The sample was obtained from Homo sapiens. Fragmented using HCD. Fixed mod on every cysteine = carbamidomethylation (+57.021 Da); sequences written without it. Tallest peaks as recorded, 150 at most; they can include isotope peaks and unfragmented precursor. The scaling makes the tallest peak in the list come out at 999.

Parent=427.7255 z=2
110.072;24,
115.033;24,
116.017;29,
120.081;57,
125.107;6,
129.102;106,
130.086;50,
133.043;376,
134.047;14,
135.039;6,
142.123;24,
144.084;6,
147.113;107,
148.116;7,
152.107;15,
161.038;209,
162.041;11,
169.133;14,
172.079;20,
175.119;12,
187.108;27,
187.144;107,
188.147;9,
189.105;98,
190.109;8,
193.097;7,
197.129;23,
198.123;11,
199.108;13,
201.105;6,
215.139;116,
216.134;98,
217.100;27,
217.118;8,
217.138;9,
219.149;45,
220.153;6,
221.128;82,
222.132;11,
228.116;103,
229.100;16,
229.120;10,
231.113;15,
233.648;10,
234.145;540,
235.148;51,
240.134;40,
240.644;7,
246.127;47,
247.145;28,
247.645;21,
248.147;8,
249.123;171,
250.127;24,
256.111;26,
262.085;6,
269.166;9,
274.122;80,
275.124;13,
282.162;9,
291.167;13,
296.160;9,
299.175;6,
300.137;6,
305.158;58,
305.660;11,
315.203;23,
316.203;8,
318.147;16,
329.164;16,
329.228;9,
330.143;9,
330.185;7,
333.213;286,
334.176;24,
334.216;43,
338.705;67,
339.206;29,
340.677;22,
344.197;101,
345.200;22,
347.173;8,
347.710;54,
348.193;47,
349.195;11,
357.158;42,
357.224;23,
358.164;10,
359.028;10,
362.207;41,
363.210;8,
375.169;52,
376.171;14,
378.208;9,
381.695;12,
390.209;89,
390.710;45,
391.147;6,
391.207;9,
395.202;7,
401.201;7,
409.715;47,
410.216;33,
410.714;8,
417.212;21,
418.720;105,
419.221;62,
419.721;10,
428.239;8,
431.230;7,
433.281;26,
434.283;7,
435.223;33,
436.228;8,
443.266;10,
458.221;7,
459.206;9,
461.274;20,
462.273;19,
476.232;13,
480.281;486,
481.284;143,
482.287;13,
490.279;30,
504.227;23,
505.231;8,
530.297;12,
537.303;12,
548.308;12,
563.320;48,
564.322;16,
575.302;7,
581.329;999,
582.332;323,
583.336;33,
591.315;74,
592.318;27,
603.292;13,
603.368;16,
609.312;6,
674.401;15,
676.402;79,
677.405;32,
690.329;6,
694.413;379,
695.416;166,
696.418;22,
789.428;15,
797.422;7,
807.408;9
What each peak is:
| m/z | ion |
|---|---|
| 147.11 | y1+ +K |
| 234.15 | y2+ +S |
| 333.21 | y3+ +V |
| 480.28 | y4+ +F |
| 240.64 | y4++ |
| 581.33 | y5+ +T |
| 291.17 | y5++ |
| 694.41 | y6+ +L |
| 347.71 | y6++ |
| 274.12 | b2+ +CL |
| 375.17 | b3+ +T |
| 129.10 | y1-H2O+ |
| 130.09 | y1-NH3+ |
| 216.13 | y2-H2O+ |
| 217.12 | y2-NH3+ |
| 315.20 | y3-H2O+ |
| 462.27 | y4-H2O+ |
| 563.32 | y5-H2O+ |
| 282.16 | y5-H2O++ |
| 676.40 | y6-H2O+ |
| 338.71 | y6-H2O++ |
| 256.11 | b2-H2O+ |
| 357.16 | b3-H2O+ |
| 504.23 | b4-H2O+ |
| 603.29 | b5-H2O+ |
| 690.33 | b6-H2O+ |
| 133.04 | a1+ |
| 246.13 | a2+ |
| 347.17 | a3+ |
| 418.72 | precursor-H2O++ |
| 187.11 | internal VS |
| 187.14 | internal LT-CO |
| 197.13 | internal LT-H2O |
| 215.14 | internal LT |
| 219.15 | internal FV-CO |
| 221.13 | internal TF-CO |
| 231.11 | internal TF-H2O |
| 247.15 | internal FV |
| 249.12 | internal TF |
| 334.18 | internal FVS |
| 344.20 | internal LTF-H2O |
| 348.19 | internal TFV |
| 362.21 | internal LTF |
| 435.22 | internal TFVS |
| 461.27 | internal LTFV |
| 120.08 | imm. F |
| 134.05 | a1+ isotope |
| 148.12 | y1+ isotope |
| 188.15 | internal LT-CO isotope |
| 217.14 | y2-H2O+ isotope |
| 220.15 | internal FV-CO isotope |
| 222.13 | internal TF-CO isotope |
| 235.15 | y2+ isotope |
| 248.15 | internal FV isotope |
| 250.13 | internal TF isotope |
| 275.12 | b2+ isotope |
| 316.20 | y3-H2O+ isotope |
| 334.22 | y3+ isotope |
| 339.21 | y6-H2O++ isotope |
| 345.20 | internal LTF-H2O isotope |
| 349.20 | internal TFV isotope |
| 358.16 | b3-H2O+ isotope |
| 363.21 | internal LTF isotope |
| 376.17 | b3+ isotope |
| 419.22 | precursor-H2O++ isotope |
| 419.72 | precursor-H2O++ 2nd isotope |
| 436.23 | internal TFVS isotope |
| 481.28 | y4+ isotope |
| 482.29 | y4+ 2nd isotope |
| 505.23 | b4-H2O+ isotope |
| 564.32 | y5-H2O+ isotope |
| 582.33 | y5+ isotope |
| 583.34 | y5+ 2nd isotope |
| 677.41 | y6-H2O+ isotope |
| 695.42 | y6+ isotope |
| 696.42 | y6+ 2nd isotope |
Rank 1: CLTFVSK (99%)
Monoisotopic mass: 853.4368 Da; Error: -0.4 ppm; Cleavages seen: 6 of 6; Source protein: Actin-related protein 2/3 complex subunit 1A (ARPC1A, Q92747); Location: 279-285; Organism: Homo sapiens; Measured neutral mass: 853.436 Da